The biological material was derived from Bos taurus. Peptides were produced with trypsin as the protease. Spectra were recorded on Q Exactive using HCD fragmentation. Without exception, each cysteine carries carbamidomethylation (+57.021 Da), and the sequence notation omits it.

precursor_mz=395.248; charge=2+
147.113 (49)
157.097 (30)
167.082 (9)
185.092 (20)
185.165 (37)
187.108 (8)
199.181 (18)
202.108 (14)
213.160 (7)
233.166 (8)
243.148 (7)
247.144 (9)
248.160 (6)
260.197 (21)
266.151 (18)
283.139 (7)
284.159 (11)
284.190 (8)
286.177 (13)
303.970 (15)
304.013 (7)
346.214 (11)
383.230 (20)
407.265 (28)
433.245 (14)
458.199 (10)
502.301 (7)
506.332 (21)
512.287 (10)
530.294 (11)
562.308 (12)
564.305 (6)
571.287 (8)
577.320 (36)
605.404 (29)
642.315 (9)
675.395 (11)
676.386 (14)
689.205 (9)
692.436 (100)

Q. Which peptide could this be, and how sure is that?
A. PSVVFLK [99%]

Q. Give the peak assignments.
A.
- 147.11: y1
- 157.10: a2
- 167.08: b2-H2O
- 185.09: b2
- 187.11: internal SV
- 247.14: internal VF
- 260.20: y2
- 266.15: b3-H2O
- 284.16: b3
- 286.18: internal SVV
- 346.21: internal VVF
- 383.23: b4
- 407.27: y3
- 433.25: internal SVVF
- 502.30: a5
- 506.33: y4
- 512.29: b5-H2O
- 530.29: b5
- 605.40: y5
- 692.44: y6

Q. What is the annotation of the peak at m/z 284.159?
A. The annotation at m/z 284.159 is b3, which stands for the first 3 residues (PSV), charge 1+.

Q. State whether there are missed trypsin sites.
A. No.

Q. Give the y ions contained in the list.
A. y1, y2, y3, y4, y5 and y6.

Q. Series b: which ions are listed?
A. b2, b3, b4 and b5.